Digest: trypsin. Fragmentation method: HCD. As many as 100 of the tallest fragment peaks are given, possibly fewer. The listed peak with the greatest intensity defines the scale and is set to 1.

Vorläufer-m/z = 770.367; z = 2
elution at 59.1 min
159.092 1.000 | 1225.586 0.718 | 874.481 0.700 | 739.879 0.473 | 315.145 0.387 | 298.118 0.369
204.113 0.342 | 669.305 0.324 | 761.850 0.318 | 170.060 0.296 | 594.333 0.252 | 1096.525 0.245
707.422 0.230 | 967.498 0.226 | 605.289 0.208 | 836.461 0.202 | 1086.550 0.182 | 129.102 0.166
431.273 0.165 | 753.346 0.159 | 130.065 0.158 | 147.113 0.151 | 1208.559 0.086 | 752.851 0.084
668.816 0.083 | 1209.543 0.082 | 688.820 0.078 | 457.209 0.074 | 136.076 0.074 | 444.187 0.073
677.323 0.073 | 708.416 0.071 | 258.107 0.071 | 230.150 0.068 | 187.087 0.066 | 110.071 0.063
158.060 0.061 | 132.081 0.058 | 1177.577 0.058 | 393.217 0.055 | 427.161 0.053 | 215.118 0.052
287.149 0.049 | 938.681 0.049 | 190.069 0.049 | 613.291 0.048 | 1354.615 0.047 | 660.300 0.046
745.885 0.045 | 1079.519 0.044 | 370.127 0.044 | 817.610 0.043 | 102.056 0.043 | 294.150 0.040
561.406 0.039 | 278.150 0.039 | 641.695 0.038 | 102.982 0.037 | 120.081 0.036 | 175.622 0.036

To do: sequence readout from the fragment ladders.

The precursor at m/z 770.367, charge 2+, has a neutral mass of 1538.719 Da.

y series, C-terminal residue first, counted from water plus a proton (19.018):
y1 147.113: +128.095 = K
y3 431.273: +284.160 = a gap that could be Q + R
y4 594.333: +163.060 = Y
y5 707.422: +113.089 = L/I
y6 836.461: +129.039 = E
y7 967.498: +131.037 = M
y8 1096.525: +129.027 = E
y9 1225.586: +129.061 = E
From the final y ion to the whole peptide (MH+): 314.14 = a gap that could be Q + W

b series from the N-terminal end, starting value H+ (1.007):
b2 315.145: +314.138 = a gap that could be Q + W
b3 444.187: +129.042 = E

Sequence with mass gaps: [314.138]EEMELY[284.160]K. Leu and Ile weigh the same, so both are written L.

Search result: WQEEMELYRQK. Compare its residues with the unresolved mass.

The gap of 314.138 is WQ, calculated 314.138.
The gap of 284.160 is RQ, calculated 284.160.
The whole peptide comes to 1538.719 Da, against 1538.719 measured.

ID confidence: almost certain
Marked peaks:
* 147.113 = y1
* 431.273 = y3
* 594.333 = y4
* 707.422 = y5
* 836.461 = y6
* 967.498 = y7
* 1096.525 = y8
* 1225.586 = y9
* 613.291 = y9²⁺
* 677.323 = y10²⁺
* 315.145 = b2
* 444.187 = b3
* 129.102 = y1-H2O
* 1079.519 = y8-NH3
* 1208.559 = y9-NH3
* 668.816 = y10-NH3²⁺
* 298.118 = b2-NH3
* 427.161 = b3-NH3
* 287.149 = a2
* 761.850 = p-NH3²⁺
* 258.107 = int(QE)
* 102.056 = Imm-E
* 136.076 = Imm-Y
* 159.092 = Imm-W